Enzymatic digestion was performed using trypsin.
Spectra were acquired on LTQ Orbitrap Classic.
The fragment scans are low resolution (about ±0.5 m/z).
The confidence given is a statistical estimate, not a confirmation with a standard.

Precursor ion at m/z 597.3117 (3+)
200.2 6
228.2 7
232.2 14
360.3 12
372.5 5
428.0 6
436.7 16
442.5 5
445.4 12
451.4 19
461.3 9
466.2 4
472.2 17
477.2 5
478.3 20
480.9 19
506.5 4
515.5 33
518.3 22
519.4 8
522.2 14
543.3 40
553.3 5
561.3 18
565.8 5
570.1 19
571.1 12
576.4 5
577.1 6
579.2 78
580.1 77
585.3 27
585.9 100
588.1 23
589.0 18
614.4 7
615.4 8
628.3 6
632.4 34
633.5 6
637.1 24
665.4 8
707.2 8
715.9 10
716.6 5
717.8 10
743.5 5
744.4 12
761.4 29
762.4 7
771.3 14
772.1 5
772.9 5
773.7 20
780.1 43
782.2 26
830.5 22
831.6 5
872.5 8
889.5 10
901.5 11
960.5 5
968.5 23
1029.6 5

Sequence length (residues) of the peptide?
16 amino acid residues.

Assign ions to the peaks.
232.2 -> y_2 | 360.3 -> y_3 | 461.3 -> y_4 | 518.3 -> y_5 | 632.4 -> y_6 | 761.4 -> y_7 | 889.5 -> y_8 | 445.4 -> y_8^2 | 960.5 -> y_9 | 480.9 -> y_9^2 | 588.1 -> y_11^2 | 717.8 -> y_13^2 | 782.2 -> y_14^2 | 228.2 -> b_2 | 830.5 -> b_7 | 901.5 -> b_8 | 451.4 -> b_8^2 | 1029.6 -> b_9 | 515.5 -> b_9^2 | 637.1 -> b_11^2 | 665.4 -> b_12^2 | 715.9 -> b_13^2 | 780.1 -> b_14^2 | 614.4 -> y_6-18 | 615.4 -> y_6-17 | 743.5 -> y_7-18 | 744.4 -> y_7-17 | 772.9 -> y_14-18^2 | 506.5 -> b_9-18^2 | 200.2 -> a_2 | 633.5 -> y_6 13C | 762.4 -> y_7 13C | 831.6 -> b_7 13C

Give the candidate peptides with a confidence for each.
NIKYPTIAQENGTQGR - 0.99

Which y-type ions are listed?
y2, y3, y4, y5, y6, y7, y8, y9, y11, y13 and y14.

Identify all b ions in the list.
b2, b7, b8, b9, b11, b12, b13 and b14.